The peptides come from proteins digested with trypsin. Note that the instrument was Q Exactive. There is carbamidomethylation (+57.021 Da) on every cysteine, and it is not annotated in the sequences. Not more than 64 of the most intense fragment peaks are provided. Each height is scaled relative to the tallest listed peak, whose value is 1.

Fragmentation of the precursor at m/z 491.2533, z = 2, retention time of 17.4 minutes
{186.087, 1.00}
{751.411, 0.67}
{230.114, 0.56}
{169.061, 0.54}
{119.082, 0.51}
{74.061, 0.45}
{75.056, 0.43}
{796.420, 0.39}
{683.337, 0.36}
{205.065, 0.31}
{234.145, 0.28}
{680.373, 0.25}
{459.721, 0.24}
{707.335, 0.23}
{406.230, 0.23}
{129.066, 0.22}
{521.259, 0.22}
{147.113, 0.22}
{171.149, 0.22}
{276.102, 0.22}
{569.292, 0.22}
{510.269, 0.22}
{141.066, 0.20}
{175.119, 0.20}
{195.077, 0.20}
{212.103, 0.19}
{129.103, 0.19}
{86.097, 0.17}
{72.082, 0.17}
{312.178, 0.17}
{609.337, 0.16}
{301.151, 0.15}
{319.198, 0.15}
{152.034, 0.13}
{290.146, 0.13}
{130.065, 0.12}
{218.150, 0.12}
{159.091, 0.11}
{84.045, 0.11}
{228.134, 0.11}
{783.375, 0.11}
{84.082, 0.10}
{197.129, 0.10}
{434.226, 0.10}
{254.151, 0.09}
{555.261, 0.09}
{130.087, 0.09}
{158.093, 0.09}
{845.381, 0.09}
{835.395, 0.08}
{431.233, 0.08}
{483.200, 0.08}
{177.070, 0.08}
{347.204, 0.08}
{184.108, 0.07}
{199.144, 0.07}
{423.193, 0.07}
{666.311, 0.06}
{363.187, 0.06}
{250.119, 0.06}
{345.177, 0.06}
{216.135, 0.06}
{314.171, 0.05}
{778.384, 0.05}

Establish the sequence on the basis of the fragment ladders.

Neutral mass 980.492 Da (precursor m/z 491.2533, 2+).

The y series is read from the C-terminus and starts from water plus a proton (19.018):
y1 147.113: +128.095 = K
y2 218.150: +71.037 = A
y3 319.198: +101.048 = T
y4 406.230: +87.032 = S
y5 569.292: +163.062 = Y
y6 683.337: +114.045 = N
y7 796.420: +113.083 = L/I
How far from the last y ion to MH+? 185.08 = a gap consistent with A + N, or G + Q

The b ions, taken from the N-terminus, build up from a proton (1.007):
b2 186.087: +185.080 = a gap consistent with A + N, or G + Q
b? 835.395: +649.308 = a gap (residues unknown)
Mass difference, last b ion to MH+ minus H2O: 128.09 = K

Result: [185.080]LNYSTAK, incomplete where a mass is shown. Read L as L or I.

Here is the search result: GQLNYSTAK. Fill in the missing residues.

GQ accounts for the 185.080 gap (calc. 185.080).
Calculated mass 980.493 Da; observed 980.492 Da.

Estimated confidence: confident, 99%
What each peak is: y1 (147.113); y2 (218.150); y3 (319.198); y4 (406.230); y5 (569.292); y6 (683.337); y7 (796.420); b2 (186.087); b8 (835.395); y1-H2O (129.103); y1-NH3 (130.087); y6-NH3 (666.311); b2-NH3 (169.061); a2 (158.093); imm T (74.061); imm Q-NH3 (84.045); imm K-NH3 (84.082); imm L/I (86.097)
Probably co-isolated: TQAAVYATR [z=2] - y1 (175.119); b2 (230.114); b3 (301.151); y3 (347.204); y4 (510.269); y5 (609.337); y6 (680.373); y7 (751.411)